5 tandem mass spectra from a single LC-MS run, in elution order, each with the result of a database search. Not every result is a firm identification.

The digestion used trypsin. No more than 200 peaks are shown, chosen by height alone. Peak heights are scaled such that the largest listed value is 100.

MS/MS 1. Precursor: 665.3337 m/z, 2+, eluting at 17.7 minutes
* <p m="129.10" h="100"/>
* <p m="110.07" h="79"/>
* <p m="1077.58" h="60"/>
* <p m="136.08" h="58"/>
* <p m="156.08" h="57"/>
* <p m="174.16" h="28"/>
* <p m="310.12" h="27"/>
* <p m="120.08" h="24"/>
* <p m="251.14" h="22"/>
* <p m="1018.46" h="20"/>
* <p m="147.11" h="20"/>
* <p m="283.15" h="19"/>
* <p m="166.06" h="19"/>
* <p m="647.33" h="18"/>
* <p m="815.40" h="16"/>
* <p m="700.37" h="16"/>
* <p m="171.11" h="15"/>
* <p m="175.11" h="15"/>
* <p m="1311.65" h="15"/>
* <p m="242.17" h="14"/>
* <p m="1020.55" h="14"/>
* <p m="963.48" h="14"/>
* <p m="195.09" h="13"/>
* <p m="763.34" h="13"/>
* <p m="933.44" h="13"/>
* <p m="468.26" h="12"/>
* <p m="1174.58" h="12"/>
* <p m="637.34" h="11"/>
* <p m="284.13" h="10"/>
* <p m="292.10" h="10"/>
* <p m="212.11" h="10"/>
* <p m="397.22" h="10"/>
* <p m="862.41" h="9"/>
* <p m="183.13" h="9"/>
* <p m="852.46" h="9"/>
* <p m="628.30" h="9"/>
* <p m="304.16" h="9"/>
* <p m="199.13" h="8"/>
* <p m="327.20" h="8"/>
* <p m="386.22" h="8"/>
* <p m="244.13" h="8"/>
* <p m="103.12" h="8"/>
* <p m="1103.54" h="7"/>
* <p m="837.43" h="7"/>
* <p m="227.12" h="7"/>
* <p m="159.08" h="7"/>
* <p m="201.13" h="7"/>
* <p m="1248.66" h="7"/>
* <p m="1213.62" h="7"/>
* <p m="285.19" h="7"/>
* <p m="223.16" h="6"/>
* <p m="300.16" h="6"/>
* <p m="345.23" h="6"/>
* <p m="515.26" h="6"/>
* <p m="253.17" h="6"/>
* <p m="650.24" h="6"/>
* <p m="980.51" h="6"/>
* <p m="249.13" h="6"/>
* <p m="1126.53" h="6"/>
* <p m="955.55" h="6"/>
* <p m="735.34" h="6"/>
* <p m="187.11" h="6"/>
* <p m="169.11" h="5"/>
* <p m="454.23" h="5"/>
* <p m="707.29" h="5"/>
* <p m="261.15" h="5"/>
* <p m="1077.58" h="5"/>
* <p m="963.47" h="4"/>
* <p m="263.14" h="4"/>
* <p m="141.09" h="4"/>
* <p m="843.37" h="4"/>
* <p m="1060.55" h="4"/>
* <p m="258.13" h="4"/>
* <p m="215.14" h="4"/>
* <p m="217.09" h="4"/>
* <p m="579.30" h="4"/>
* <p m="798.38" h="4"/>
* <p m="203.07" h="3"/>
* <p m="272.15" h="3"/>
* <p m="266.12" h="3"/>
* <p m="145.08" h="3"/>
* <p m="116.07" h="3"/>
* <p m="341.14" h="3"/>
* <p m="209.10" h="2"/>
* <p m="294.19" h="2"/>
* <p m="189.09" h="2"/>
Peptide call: HGDPENIVALGAH
Probability: 99%
Explained intensity: 23%; Peptide ends: one end was not made by the enzyme
Peak assignments:
y3	284.13
y4	397.22
y5	468.26
y10	1020.55
b2	195.09
b3	310.12
b6	650.24
b7	763.34
b8	862.41
b9	933.44
b11	1103.54
b12	1174.58
y2-H2O	209.10
b3-H2O	292.10
b10-NH3 2+	515.26
a7	735.34
imm H	110.07

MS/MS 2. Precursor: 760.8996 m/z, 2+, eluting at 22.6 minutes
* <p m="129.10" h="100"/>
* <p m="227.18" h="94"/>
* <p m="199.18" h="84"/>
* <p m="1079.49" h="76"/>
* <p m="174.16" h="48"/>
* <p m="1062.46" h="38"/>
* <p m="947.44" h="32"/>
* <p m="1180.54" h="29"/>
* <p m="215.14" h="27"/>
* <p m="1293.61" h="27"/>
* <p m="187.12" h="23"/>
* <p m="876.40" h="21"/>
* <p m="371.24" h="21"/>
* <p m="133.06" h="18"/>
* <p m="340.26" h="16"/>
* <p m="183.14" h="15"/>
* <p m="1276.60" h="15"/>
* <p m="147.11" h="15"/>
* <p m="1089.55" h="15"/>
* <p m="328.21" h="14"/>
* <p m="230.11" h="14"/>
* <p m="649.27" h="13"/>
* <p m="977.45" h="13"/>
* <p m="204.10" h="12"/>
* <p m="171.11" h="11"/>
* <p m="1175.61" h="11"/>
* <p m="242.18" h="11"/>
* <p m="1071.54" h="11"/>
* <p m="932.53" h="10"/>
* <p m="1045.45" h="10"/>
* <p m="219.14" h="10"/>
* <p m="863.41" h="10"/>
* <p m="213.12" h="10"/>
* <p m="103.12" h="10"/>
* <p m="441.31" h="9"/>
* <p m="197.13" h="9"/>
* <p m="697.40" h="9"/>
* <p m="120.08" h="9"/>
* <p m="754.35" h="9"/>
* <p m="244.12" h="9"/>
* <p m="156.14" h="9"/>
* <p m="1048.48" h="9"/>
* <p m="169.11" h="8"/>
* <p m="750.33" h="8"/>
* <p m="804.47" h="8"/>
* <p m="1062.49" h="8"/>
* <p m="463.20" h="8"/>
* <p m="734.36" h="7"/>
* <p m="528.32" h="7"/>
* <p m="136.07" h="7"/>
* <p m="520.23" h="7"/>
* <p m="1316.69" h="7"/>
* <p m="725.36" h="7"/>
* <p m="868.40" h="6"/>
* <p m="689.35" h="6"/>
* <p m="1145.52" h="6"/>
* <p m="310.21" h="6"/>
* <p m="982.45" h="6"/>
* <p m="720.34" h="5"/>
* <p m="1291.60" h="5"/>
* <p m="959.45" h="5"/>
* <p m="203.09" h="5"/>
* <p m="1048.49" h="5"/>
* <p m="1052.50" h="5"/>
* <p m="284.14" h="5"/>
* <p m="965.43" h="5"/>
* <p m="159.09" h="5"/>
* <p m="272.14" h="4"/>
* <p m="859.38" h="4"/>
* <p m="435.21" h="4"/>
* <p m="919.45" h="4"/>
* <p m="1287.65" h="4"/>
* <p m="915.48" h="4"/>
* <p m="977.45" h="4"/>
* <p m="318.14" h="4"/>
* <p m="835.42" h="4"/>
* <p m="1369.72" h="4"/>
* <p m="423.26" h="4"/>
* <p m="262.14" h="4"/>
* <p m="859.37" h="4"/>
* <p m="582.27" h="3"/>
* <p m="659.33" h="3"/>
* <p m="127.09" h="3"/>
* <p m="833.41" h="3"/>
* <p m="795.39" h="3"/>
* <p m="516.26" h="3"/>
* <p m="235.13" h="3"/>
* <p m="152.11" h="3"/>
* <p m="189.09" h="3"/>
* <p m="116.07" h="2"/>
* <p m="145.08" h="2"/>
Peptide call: ILLTPNNHGELNAN with an M+1 precursor
Probability: 99%
Explained intensity: 41%
Peak assignments:
y1	133.06
y3	318.14
y7	754.35
y8	868.40
y9	982.45
y10	1079.49
y11	1180.54
y12	1293.61
b2	227.18
b3	340.26
b4	441.31
b10	1089.55
b12	1316.69
y10-NH3	1062.46
y11-NH3 2+	582.27
y12-NH3	1276.60
b13-H2O	1369.72
a2	199.18
PNNH internal	463.20
PNNHG internal	520.23
PNNHGE internal	649.27

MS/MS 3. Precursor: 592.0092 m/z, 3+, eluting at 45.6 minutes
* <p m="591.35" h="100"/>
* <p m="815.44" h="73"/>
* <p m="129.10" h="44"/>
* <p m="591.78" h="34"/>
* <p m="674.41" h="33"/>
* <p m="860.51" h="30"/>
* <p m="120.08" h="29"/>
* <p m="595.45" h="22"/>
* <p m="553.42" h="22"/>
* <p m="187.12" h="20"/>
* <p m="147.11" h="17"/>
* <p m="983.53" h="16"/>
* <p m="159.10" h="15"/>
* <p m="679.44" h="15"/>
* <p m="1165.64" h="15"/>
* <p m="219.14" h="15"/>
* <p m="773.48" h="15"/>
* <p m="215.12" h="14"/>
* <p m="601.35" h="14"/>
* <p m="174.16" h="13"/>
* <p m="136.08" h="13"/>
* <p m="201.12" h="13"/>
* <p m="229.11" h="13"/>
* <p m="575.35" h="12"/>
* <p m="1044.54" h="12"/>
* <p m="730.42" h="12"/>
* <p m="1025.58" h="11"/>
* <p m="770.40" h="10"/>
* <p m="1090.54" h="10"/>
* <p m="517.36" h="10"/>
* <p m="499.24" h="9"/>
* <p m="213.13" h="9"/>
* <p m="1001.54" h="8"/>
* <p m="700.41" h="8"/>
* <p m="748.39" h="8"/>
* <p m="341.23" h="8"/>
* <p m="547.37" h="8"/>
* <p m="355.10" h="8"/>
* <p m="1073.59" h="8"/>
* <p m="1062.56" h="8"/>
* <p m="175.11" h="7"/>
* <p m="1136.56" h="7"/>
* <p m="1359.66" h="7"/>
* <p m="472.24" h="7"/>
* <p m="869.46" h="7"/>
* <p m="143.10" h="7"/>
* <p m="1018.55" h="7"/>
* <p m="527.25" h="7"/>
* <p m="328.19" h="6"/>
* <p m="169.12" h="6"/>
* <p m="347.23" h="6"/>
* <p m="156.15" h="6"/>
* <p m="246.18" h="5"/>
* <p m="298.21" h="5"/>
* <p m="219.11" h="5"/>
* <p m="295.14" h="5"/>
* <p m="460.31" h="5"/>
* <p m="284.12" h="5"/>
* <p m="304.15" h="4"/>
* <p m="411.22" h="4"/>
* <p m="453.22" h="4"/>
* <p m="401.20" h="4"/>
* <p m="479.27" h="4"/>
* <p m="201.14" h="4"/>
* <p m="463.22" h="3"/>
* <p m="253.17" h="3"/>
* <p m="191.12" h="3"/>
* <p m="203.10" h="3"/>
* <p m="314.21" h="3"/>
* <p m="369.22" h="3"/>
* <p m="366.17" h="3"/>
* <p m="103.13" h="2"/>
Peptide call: FRVPTVDVSVVDLTVK
Probability: 99%
Explained intensity: 34%; Peptide ends: one end was not made by the enzyme
Peak assignments:
y2	246.18
y3	347.23
y4	460.31
y5	575.35
y6	674.41
y7	773.48
y8	860.51
b5	601.35
b6	700.41
b7	815.44
b9	1001.54
y1-H2O	129.10
b9-H2O	983.53
LTV internal	314.21
VDL internal	328.19
VDVS internal	401.20
imm F	120.08

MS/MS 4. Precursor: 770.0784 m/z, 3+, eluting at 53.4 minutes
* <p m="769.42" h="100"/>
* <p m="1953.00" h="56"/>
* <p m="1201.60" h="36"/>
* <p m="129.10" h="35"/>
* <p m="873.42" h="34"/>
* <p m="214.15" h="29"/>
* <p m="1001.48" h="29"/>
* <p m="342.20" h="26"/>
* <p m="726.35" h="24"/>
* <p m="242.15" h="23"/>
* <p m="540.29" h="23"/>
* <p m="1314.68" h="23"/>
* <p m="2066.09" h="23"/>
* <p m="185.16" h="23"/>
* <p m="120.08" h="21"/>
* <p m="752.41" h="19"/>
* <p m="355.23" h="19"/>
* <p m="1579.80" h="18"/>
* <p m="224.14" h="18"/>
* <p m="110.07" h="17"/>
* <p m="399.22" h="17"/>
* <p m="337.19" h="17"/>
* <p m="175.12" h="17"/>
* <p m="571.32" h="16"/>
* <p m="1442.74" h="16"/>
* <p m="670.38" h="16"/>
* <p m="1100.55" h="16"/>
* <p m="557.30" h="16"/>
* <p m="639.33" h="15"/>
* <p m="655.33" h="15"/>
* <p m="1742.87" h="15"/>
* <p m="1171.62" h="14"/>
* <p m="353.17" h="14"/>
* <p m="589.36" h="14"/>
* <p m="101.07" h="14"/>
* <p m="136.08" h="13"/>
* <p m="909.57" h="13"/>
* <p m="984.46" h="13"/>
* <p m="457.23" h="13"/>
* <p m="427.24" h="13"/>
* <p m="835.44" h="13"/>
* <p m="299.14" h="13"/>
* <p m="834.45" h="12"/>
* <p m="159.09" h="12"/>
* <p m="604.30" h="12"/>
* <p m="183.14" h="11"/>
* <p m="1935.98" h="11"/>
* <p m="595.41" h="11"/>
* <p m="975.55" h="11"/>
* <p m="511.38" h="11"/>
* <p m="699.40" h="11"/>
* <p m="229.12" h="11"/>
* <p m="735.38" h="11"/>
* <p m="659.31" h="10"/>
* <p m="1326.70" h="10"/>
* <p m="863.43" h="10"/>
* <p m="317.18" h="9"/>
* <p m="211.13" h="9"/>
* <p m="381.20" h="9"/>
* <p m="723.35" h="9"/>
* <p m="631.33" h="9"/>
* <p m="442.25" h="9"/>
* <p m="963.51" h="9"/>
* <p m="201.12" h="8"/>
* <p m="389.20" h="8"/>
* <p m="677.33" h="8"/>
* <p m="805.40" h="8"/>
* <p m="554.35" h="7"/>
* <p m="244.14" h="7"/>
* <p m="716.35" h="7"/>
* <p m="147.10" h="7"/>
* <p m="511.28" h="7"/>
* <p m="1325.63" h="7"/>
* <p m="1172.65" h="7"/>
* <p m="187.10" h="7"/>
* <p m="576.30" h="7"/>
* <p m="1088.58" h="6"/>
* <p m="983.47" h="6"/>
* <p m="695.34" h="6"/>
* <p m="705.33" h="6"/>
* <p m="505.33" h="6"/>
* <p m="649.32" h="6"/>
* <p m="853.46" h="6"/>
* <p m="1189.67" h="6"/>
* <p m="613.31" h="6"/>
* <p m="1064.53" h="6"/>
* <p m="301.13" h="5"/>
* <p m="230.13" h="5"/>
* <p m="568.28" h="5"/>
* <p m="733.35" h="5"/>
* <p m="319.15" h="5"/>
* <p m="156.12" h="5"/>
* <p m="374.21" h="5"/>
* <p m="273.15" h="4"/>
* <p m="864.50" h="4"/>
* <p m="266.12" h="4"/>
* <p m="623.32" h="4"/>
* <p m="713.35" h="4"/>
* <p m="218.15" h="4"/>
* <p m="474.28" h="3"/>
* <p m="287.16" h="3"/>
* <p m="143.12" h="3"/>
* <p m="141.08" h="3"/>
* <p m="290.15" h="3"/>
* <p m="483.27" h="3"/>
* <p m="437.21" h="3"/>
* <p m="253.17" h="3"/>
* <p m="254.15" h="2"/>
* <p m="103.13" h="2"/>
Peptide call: QLLPIYHQITVQFADLHDR with an M+1 precursor
Probability: 99%
Explained intensity: 43%
Peak assignments:
y1	175.12
y2	290.15
y4	540.29
y6	726.35
y7	873.42
y7 2+	437.21
y8	1001.48
y9	1100.55
y10	1201.60
y11	1314.68
y12	1442.74
y13	1579.80
y14	1742.87
y16	1953.00
y17	2066.09
b2	242.15
y8-H2O	983.47
y8-NH3	984.46
y11-NH3 2+	649.32
y12-NH3 2+	713.35
y14-NH3 2+	863.43
y16-NH3	1935.98
b2-H2O	224.14
b8-H2O	975.55
b10-H2O	1189.67
a1	101.07
a2	214.15
TV internal	201.12
HQ internal	266.12
YH internal	301.13
PIY internal	374.21
PIYHQ internal	639.33
PIYHQI internal	752.41
imm H	110.07
imm F	120.08
imm Y	136.08

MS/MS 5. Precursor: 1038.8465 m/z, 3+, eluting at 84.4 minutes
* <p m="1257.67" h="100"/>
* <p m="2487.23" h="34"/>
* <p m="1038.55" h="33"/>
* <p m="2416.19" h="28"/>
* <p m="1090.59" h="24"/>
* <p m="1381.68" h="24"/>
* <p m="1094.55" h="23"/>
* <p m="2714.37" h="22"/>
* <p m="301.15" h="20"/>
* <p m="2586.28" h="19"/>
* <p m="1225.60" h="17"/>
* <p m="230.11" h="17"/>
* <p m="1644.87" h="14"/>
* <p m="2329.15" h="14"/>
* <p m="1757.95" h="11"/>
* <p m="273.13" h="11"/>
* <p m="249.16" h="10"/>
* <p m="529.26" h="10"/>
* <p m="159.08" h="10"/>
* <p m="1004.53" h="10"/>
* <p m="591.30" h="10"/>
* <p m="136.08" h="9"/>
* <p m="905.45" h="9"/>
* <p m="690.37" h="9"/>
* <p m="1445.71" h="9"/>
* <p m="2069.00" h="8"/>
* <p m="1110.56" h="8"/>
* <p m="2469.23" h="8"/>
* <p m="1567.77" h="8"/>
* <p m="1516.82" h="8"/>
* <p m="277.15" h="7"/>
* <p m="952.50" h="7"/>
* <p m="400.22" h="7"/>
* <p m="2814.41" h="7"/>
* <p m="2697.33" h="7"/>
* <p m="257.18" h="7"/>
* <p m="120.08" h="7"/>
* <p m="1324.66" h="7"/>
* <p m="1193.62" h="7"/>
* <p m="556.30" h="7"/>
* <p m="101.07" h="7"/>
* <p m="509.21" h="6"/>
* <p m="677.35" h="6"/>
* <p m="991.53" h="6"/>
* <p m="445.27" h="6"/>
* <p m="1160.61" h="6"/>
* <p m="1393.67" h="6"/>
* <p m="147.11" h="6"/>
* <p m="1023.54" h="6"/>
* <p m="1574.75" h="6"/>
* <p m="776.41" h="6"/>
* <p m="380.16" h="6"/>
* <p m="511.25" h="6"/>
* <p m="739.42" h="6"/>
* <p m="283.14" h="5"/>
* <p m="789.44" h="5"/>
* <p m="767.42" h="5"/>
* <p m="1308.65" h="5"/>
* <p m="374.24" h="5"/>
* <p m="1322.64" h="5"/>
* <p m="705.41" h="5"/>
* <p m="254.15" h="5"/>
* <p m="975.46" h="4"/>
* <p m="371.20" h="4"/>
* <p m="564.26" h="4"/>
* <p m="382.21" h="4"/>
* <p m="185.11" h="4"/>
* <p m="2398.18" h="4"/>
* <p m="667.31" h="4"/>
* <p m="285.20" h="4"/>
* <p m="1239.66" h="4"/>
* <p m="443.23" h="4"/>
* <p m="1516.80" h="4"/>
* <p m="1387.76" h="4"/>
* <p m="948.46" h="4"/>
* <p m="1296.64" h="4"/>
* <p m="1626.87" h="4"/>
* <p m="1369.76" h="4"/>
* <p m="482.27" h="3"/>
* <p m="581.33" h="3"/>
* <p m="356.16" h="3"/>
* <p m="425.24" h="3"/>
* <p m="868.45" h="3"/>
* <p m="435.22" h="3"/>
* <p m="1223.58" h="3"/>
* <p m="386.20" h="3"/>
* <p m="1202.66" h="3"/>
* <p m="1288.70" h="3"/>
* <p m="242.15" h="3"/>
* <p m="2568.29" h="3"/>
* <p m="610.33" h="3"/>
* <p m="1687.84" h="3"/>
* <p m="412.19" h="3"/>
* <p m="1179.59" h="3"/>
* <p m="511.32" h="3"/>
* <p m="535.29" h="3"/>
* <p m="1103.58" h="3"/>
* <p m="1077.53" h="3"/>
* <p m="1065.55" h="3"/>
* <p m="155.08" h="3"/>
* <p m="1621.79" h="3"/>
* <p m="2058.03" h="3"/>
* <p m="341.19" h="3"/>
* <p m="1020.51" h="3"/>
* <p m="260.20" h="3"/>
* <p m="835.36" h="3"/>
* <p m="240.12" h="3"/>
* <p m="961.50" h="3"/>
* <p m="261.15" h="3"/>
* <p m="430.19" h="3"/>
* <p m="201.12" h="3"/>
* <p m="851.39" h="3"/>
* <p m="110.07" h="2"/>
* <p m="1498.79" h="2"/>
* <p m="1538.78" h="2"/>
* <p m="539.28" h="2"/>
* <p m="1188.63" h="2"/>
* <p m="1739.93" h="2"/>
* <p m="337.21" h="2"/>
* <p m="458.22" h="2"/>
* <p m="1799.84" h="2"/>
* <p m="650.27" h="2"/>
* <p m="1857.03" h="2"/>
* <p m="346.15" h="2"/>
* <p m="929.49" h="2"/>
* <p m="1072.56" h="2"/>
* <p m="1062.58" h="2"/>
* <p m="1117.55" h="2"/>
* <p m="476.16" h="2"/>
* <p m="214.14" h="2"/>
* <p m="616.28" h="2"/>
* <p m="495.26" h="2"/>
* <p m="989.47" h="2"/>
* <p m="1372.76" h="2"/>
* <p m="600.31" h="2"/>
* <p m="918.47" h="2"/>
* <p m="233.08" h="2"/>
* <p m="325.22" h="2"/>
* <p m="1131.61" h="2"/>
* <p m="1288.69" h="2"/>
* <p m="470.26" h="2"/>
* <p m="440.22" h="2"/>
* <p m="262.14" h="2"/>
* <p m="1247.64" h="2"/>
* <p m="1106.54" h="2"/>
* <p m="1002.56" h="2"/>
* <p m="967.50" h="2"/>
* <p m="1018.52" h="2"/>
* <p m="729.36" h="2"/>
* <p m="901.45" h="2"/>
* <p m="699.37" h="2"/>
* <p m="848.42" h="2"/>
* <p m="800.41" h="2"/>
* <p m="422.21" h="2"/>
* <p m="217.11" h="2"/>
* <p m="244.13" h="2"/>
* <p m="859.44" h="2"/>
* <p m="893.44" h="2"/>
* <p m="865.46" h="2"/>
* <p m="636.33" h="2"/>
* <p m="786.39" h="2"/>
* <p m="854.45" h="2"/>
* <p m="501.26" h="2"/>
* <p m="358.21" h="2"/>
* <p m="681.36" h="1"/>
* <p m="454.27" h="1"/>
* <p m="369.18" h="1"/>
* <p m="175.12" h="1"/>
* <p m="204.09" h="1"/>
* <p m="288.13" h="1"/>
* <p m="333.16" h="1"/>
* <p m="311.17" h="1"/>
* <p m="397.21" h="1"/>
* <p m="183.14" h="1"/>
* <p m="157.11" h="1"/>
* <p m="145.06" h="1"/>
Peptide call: SAAAVEVASFLNGN[-17.0265]IIEHDVPEEFFANLK
Probability: 45%
Competing matches: SAAAVEVASFLN[-17.0265]GNIIEHDVPEEFFANLK (prob. 25%)
Peak assignments for the leading candidate:
y2	260.20
y3	374.24
y6	739.42
y7	868.45
y9	1094.55
y10	1193.62
y11	1308.65
y12	1445.71
y13	1574.75
y14	1687.84
y18	2069.00
y20	2329.15
y21	2416.19
y22	2487.23
y23	2586.28
y25	2814.41
b3	230.11
b4	301.15
b5	400.22
b6	529.26
b8	699.37
b9	786.39
y9-NH3	1077.53
y21-H2O	2398.18
y22-H2O	2469.23
y23-H2O	2568.29
y24-H2O	2697.33
b4-H2O	283.14
b5-H2O	382.21
b6-H2O	511.25
b7-H2O	610.33
b8-H2O	681.36
AAV internal	242.15
FAN internal	333.16
AAVE internal	371.20
imm H	110.07
imm F	120.08